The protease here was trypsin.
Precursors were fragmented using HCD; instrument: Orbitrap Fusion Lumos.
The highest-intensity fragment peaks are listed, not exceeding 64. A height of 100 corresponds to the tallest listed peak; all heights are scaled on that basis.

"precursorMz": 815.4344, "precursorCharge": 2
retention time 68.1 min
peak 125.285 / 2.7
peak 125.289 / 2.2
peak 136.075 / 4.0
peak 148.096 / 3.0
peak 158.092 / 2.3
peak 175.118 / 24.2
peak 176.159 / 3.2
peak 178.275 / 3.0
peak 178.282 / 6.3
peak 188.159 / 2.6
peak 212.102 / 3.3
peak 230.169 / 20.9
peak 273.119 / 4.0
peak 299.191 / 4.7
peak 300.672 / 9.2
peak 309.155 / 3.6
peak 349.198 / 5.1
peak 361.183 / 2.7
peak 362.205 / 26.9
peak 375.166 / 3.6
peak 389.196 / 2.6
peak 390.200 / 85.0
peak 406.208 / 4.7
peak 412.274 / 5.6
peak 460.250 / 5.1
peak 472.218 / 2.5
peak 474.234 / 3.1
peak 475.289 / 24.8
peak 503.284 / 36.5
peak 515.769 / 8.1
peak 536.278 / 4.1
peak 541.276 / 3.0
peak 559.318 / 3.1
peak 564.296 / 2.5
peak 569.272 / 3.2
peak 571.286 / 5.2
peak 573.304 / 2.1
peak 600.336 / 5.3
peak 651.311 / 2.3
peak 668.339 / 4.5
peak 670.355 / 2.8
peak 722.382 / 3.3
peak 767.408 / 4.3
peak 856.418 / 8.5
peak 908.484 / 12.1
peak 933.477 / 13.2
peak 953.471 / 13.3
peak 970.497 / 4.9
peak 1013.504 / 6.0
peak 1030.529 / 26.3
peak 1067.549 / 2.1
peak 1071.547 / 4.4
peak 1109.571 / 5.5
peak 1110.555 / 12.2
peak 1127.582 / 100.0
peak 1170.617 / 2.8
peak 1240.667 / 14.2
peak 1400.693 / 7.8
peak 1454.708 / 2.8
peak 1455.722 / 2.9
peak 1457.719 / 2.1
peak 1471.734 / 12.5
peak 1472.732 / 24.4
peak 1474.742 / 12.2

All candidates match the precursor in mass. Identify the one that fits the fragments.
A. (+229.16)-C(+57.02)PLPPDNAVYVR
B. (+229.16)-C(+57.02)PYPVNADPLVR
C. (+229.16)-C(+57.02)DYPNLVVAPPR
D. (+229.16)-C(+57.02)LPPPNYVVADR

(+229.16)-C(+57.02)LPPPNYVVADR, candidate D.

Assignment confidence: 0.99
Peak annotations: 136.08: imm. Y; 158.09: y1-NH3; 175.12: y1; 212.10: int. PN; 230.17: tag ion; 273.12: y2-NH3; 309.16: int. PPN; 361.18: y3; 362.21: a1; 375.17: int. PNY; 390.20: b1; 406.21: int. PPPN; 460.25: y4; 472.22: int. PPNY; 474.23: int. PNYV; 475.29: a2; 503.28: b2; 515.77: y9 2+; 559.32: y5; 564.30: y10 2+; 569.27: int. PPPNY; 571.29: int. PPNYV; 573.30: int. PNYVV; 600.34: b3; 668.34: int. PPPNYV; 670.36: int. PPNYVV; 722.38: y6; 908.48: b6; 933.48: y8; 1013.50: y9-NH3; 1030.53: y9; 1071.55: b7; 1109.57: y10-H2O; 1110.56: y10-NH3; 1127.58: y10; 1170.62: b8; 1240.67: y11